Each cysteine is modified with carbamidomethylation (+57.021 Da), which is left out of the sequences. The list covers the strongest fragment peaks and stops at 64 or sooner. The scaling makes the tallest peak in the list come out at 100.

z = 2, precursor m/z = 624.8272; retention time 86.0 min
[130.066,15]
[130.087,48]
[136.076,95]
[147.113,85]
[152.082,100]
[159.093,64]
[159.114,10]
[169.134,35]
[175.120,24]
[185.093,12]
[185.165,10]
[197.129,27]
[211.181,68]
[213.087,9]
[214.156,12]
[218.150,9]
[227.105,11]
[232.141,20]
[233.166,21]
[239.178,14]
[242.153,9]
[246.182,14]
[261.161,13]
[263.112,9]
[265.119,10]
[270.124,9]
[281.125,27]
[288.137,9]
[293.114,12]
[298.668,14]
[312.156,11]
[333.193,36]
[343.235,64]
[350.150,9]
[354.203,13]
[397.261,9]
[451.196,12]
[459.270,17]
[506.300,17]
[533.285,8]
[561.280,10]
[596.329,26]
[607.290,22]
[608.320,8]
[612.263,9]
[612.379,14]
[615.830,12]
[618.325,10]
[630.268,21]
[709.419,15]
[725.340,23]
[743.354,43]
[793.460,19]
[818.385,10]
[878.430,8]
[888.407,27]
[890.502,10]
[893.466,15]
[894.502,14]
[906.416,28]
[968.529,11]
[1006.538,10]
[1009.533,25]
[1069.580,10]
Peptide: (+42.01)-HTWYLYPVK
Chance of being right: 0.85
Modifications: acetylation on the N-terminus
Calculated mass: 1247.6339 Da
Error: +4.8 ppm
Explained intensity: 56%
Bonds covered: 7 of 8
Neutral mass: 1247.640 Da
Peaks accounted for:
130.087  y1-17
136.076  immonium Y
147.113  y1
152.082  a1
159.093  immonium W
169.134  int PV-28
197.129  int PV
246.182  y2
263.112  b2-18
270.124  int TW-18
281.125  b2
288.137  int TW
343.235  y3
350.150  int WY
451.196  int TWY
506.300  y4
612.263  b4-18
630.268  b4
725.340  b5-18
743.354  b5
888.407  b6-18
906.416  b6
968.529  y7
1069.580  y8

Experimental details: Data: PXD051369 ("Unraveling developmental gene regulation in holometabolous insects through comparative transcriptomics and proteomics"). Sample origin: Bombyx mori. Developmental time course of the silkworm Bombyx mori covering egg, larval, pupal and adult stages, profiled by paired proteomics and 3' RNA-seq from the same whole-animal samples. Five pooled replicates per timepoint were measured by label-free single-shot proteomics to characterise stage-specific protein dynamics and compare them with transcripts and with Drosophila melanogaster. Sample conditions: material: whole animal; time: pupa, day 3 post-pupation; stage: pupa. Protease for the digest: trypsin. Tandem mass spectra were obtained on Orbitrap Exploris 480 by means of HCD fragmentation.